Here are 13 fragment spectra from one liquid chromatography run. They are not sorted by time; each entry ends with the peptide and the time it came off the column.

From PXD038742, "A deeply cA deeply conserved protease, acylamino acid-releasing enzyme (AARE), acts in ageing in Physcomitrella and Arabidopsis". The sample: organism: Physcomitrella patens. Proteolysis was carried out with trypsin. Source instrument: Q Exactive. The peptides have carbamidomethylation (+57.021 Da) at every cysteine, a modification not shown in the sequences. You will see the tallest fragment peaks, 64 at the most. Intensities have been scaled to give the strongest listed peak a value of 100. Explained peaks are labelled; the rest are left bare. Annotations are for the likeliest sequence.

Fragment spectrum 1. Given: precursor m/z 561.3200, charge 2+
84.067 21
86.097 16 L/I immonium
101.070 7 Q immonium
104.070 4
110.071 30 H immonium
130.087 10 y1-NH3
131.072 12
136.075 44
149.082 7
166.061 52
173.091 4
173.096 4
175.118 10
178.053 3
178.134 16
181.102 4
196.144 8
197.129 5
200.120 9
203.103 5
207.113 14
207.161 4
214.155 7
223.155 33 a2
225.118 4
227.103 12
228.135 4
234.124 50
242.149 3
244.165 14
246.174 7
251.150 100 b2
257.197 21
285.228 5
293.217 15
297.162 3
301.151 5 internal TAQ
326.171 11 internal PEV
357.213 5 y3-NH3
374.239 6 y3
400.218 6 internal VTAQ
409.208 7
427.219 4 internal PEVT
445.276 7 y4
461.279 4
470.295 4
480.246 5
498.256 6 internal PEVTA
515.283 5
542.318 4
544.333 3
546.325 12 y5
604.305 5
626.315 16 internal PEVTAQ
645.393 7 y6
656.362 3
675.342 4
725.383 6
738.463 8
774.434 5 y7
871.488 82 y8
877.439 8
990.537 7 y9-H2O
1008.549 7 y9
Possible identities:
1) LHPEVTAQVK - 0.99
RT: 28.4 min

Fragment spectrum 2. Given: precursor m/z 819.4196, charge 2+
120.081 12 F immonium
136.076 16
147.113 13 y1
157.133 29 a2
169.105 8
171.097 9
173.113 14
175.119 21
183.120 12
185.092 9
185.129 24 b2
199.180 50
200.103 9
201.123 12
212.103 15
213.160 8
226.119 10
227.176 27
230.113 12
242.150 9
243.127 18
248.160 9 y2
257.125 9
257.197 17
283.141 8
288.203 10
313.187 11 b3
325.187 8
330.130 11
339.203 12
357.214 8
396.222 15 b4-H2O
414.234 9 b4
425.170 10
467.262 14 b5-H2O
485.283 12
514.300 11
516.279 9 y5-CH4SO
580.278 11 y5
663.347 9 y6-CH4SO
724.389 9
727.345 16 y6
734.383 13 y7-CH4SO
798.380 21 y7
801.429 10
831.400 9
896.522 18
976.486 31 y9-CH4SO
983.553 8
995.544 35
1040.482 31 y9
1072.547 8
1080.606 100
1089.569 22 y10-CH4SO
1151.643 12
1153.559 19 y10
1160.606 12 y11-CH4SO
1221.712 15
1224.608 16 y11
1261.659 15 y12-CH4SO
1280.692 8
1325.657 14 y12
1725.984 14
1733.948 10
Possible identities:
1) ALQTAINQAFNM[+15.9949]ATK - 0.99
Looks chimeric with: LLEEAPSPALTPELR, 2+, precursor 818.45. Ions: y1 175.119; b2 227.176; y2 288.203; y4 514.300; y8 896.522; y9 983.553; y10 1080.606; y11 1151.643; y12 1280.692
RT: 39.6 min

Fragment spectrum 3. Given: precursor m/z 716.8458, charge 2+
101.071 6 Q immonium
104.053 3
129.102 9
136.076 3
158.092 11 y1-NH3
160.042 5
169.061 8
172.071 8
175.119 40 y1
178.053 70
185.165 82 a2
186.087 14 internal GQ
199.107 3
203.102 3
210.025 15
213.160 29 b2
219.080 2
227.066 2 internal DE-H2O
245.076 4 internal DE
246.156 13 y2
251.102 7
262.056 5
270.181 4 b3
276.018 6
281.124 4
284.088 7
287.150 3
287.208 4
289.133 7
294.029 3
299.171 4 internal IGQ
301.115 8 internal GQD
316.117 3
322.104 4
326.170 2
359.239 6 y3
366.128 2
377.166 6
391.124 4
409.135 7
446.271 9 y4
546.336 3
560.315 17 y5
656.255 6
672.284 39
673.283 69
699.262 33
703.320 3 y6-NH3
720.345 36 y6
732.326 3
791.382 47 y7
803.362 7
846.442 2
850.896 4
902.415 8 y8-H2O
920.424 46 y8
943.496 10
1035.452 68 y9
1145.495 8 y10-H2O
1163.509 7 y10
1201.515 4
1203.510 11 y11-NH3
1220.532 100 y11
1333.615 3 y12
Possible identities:
1) VIGQDEACNSIAR - 0.99
RT: 29.2 min

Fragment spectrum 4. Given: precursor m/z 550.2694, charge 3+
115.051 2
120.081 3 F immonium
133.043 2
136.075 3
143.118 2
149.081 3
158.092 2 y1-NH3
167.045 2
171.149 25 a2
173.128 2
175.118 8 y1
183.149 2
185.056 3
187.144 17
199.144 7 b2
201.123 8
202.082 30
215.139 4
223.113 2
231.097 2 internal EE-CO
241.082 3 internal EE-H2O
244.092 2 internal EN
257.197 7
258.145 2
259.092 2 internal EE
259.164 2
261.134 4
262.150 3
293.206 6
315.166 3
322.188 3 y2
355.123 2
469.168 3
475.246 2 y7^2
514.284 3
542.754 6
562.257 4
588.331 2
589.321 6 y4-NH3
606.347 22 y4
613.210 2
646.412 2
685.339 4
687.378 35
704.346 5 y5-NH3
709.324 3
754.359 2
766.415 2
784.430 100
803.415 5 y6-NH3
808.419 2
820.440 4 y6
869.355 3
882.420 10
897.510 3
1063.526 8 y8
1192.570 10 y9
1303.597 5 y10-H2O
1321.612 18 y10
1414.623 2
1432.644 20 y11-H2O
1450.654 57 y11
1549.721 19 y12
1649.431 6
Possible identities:
1) VVEEENEVDQRFR - 0.99
RT: 30.8 min

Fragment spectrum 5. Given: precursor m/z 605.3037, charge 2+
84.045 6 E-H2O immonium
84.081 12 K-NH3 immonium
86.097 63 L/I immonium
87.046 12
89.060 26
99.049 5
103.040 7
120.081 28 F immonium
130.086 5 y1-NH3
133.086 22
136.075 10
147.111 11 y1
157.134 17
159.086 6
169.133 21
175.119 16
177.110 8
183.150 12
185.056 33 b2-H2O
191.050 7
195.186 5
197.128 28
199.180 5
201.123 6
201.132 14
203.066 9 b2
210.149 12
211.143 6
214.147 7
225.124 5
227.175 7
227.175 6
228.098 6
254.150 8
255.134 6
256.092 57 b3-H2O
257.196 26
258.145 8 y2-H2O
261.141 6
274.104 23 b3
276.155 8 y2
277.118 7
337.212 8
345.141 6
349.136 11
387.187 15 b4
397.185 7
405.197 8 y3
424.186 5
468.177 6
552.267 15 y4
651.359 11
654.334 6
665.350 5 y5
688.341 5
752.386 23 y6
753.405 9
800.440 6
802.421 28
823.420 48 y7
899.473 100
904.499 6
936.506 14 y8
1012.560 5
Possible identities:
1) DSAIASLFEEK - 0.99
RT: 41.9 min

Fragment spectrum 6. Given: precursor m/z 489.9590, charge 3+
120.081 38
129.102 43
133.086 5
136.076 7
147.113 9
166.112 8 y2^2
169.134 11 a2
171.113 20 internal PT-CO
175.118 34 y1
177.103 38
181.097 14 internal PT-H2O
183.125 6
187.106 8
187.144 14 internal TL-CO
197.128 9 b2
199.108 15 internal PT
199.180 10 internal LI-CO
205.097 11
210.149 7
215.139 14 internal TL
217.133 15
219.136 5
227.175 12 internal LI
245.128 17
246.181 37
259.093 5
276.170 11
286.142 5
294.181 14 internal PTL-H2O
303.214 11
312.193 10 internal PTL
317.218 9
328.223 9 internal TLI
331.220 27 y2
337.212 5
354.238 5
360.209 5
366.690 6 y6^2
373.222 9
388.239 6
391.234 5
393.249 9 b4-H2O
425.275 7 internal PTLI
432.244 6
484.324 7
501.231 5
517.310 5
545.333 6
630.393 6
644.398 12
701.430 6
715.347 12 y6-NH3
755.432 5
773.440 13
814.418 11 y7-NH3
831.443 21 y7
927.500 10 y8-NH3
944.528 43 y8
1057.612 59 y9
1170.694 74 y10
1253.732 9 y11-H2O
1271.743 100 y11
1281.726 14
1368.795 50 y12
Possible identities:
1) VPTLIIVGTQDRR - 0.99
RT: 38.3 min

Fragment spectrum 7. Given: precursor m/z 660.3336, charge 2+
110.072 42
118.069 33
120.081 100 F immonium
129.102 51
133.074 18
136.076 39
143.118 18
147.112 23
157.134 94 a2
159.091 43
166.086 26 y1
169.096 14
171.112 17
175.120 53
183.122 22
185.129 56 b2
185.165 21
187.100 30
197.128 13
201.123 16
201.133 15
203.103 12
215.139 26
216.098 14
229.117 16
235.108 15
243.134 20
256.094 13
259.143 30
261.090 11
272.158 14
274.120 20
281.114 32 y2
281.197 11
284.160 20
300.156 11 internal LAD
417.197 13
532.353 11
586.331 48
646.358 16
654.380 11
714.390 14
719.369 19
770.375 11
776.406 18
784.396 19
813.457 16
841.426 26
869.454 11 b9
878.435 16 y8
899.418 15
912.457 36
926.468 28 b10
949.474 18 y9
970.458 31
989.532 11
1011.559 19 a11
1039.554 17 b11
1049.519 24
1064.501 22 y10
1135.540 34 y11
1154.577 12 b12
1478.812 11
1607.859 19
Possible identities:
1) ALADAAREAGLDF - 0.99
RT: 41.1 min

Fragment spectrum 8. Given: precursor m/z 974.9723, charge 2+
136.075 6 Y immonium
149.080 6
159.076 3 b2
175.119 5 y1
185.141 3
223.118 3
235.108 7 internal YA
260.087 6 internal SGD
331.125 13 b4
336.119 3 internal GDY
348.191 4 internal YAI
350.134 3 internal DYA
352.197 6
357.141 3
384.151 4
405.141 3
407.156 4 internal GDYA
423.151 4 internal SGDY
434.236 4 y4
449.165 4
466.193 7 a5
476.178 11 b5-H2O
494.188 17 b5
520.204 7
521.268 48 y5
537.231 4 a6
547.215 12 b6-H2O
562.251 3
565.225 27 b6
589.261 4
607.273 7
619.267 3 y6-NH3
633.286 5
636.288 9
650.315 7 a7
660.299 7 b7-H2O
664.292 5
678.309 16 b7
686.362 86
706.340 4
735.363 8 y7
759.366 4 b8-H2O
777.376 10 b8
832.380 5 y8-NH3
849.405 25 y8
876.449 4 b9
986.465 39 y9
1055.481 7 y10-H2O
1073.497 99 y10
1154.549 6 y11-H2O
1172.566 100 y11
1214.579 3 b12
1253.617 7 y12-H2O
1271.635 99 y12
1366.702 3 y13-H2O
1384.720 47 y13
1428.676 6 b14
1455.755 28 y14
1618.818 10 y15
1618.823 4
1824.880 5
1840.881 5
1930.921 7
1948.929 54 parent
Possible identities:
1) ASGDYAIVVSHNVDSGTTR - 0.99
RT: 33.3 min

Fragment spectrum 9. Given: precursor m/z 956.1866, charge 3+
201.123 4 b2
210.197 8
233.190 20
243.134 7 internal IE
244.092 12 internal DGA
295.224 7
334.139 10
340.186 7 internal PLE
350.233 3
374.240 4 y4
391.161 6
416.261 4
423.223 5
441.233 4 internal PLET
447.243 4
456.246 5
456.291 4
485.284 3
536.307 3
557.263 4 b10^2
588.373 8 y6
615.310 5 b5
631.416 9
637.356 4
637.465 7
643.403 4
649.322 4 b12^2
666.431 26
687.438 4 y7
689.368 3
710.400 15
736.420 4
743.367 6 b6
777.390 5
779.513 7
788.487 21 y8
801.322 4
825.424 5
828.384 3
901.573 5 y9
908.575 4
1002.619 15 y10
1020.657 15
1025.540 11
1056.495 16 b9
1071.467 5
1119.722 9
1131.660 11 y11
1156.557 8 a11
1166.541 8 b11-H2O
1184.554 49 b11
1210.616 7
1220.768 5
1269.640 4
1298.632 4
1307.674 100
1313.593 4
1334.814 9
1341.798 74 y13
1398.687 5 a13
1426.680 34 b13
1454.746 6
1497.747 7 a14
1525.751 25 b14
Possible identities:
1) ISEERQPTDGAIEVPLETITVTIAGVK - 0.99
Looks chimeric with: AFDLQNTVIQIPLPALR, 2+, precursor 955.05. Ions: b3 334.139; y4 456.291; y6 666.431; y7 779.513; y9 1020.657; y10 1119.722; y11 1220.768; y12 1334.814
RT: 45.8 min

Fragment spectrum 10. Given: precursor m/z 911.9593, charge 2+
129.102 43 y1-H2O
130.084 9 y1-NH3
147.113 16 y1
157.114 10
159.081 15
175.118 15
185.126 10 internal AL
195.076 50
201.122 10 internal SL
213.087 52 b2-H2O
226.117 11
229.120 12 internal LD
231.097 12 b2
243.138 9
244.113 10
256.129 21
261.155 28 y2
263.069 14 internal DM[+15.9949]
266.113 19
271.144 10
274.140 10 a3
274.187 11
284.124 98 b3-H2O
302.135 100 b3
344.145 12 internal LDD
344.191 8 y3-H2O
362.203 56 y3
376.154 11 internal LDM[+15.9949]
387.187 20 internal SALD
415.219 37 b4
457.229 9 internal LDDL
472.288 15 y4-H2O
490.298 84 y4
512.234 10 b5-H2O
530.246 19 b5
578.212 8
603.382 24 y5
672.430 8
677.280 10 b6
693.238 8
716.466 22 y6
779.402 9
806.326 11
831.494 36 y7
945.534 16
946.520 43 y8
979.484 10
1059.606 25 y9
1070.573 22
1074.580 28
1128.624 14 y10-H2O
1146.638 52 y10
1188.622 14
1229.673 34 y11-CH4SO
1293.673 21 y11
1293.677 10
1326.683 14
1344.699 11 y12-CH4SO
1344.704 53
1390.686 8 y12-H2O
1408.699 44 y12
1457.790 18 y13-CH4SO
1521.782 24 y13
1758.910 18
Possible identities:
1) [+42.0106]-TSALDM[+15.9949]SLDDLIKTNK - 0.99
RT: 43.8 min

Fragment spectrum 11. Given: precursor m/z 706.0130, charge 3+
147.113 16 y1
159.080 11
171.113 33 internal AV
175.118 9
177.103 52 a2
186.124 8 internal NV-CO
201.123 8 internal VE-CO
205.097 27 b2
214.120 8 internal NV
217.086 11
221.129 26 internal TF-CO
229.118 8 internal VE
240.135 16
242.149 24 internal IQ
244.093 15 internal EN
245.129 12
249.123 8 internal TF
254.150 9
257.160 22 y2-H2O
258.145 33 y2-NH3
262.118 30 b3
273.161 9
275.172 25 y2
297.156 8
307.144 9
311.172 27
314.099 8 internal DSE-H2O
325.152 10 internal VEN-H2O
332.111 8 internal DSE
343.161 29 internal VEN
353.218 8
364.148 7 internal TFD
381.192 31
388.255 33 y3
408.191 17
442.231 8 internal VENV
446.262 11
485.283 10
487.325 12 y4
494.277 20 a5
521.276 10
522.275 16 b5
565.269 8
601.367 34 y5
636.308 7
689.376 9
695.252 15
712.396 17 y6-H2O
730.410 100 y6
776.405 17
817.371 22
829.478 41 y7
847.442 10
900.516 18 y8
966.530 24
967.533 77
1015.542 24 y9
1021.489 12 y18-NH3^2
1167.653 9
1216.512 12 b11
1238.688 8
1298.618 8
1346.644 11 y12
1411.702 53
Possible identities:
1) GFGFITFDSEDAVENVIQK - 0.99
RT: 44.2 min

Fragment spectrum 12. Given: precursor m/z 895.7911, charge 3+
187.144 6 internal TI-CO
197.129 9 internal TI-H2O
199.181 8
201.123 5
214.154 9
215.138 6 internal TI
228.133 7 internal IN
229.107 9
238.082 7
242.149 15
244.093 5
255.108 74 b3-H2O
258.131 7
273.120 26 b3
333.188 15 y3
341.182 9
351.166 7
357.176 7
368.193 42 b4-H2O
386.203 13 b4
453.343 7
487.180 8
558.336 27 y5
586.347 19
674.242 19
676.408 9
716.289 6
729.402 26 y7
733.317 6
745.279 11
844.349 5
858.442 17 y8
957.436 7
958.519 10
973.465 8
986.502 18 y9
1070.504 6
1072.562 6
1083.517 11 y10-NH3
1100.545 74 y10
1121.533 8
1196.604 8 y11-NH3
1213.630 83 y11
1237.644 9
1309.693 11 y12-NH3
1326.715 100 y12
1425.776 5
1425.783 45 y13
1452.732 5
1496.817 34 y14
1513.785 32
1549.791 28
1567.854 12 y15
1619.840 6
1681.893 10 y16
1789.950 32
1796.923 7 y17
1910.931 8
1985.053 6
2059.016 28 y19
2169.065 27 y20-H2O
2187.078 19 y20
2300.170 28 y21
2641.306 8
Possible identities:
1) NGTIIQFDDNAAVIINQEGNPKGTR - 0.99
Looks chimeric with: AAVPSGASTGVYEALELR, 2+, precursor 895.97. Ions: b3 242.149; y11 1237.644; y14 1452.732; y15 1549.791
RT: 41.4 min

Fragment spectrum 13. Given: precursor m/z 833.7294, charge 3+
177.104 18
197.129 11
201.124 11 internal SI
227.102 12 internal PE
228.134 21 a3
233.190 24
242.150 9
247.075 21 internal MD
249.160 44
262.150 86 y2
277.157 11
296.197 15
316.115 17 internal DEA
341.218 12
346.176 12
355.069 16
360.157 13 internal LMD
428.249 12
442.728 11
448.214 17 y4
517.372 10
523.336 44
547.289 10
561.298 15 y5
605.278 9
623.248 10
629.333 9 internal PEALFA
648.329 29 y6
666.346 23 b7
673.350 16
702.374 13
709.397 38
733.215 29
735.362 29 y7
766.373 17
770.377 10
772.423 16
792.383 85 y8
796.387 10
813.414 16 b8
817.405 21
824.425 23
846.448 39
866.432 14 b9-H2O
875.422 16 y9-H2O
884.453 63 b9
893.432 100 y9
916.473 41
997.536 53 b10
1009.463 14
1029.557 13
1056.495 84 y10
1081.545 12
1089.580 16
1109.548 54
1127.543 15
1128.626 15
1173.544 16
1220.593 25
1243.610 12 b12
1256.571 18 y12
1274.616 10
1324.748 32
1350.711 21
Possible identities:
1) SPAPEALFALMDEAYTGSSIADSR - 0.99
RT: 46.2 min